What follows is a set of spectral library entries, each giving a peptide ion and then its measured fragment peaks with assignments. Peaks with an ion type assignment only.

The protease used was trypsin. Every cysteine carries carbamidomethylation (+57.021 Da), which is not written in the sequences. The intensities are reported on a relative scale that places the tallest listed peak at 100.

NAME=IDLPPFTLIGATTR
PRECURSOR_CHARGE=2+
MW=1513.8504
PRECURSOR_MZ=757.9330
120.081 | 37 (imm. F)
175.119 | 18 (y1)
183.149 | 17 (internal LP-28)
195.112 | 4 (internal PP)
201.123 | 15 (a2)
211.144 | 6 (internal LP)
217.133 | 17 (internal PF-28)
229.118 | 44 (b2)
245.128 | 11 (internal PF)
326.170 | 16 (internal DLP)
346.176 | 4 (internal PFT)
377.215 | 4 (y3)
443.228 | 4 (internal PPFT)
448.252 | 3 (y4)
459.259 | 12 (internal PFTL)
505.273 | 40 (y5)
556.317 | 4 (internal PPFTL)
587.333 | 6 (y11^2)
618.358 | 29 (y6)
731.443 | 21 (y7)
832.490 | 29 (y8)
1076.610 | 100 (y10)
1173.664 | 47 (y11)
Assignment confidence: 99%

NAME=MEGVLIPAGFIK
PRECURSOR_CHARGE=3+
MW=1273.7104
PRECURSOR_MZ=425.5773
104.053 | 31 (imm. M)
120.081 | 34 (imm. F)
129.102 | 54 (y1-18)
130.086 | 31 (y1-17)
141.102 | 29 (internal PA-28)
147.113 | 53 (y1)
169.097 | 29 (internal PA)
187.071 | 11 (internal EG)
205.096 | 9 (internal GF)
226.118 | 44 (internal PAG)
233.096 | 11 (a2)
260.197 | 14 (y2)
261.090 | 36 (b2)
270.181 | 24 (internal GVL)
276.134 | 10 (internal AGF)
286.140 | 35 (internal EGV)
318.111 | 74 (b3)
373.189 | 68 (internal PAGF)
389.184 | 55 (a4)
399.222 | 23 (internal EGVL)
417.179 | 35 (b4)
464.290 | 45 (y4)
502.269 | 13 (a5)
530.262 | 10 (b5)
535.323 | 40 (y5)
632.376 | 100 (y6)
Assignment confidence: 99%

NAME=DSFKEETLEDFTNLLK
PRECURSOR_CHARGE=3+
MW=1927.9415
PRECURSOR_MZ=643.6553
147.113 | 79 (y1)
175.072 | 23 (a2)
187.144 | 76 (y3^2)
213.088 | 13 (internal ET-18)
215.137 | 15 (internal TL)
216.097 | 18 (internal TN)
228.132 | 14 (internal NL)
231.098 | 11 (internal ET)
235.108 | 27 (internal SF)
260.196 | 63 (y2)
341.216 | 13 (internal NLL)
588.363 | 63 (y5)
735.441 | 29 (y6)
819.354 | 30 (b7-18)
837.367 | 65 (b7)
850.458 | 100 (y7)
979.503 | 27 (y8)
Assignment confidence: 99%

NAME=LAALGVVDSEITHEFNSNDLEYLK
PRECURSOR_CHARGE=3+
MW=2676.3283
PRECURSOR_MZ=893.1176
185.129 | 100 (b2)
239.114 | 3 (internal TH)
242.150 | 15 (internal ALG)
256.166 | 95 (b3)
260.197 | 17 (y2)
267.108 | 3 (internal HE)
270.181 | 8 (internal LGV)
313.187 | 14 (internal AALG)
341.218 | 10 (internal ALGV)
341.255 | 15 (a4)
369.251 | 7 (b4)
371.192 | 3 (internal GVVD)
398.278 | 7 (a5)
423.259 | 21 (y3)
426.270 | 7 (b5)
497.345 | 5 (a6)
525.340 | 6 (b6)
534.294 | 3 (y4-18)
552.304 | 9 (y4)
665.388 | 13 (y5)
780.416 | 4 (y6)
969.964 | 3 (y16^2)
981.488 | 8 (y8)
1077.002 | 7 (y18^2)
1077.509 | 10 (y9-18)
1095.536 | 12 (y9)
1155.052 | 9 (y20^2)
1211.588 | 3 (y21^2)
1242.601 | 17 (y10)
1353.645 | 3 (y11-18)
1354.617 | 3 (y11-17)
1371.645 | 16 (y11)
1508.694 | 14 (y12)
1609.740 | 17 (y13)
1722.851 | 5 (y14)
Assignment confidence: 99%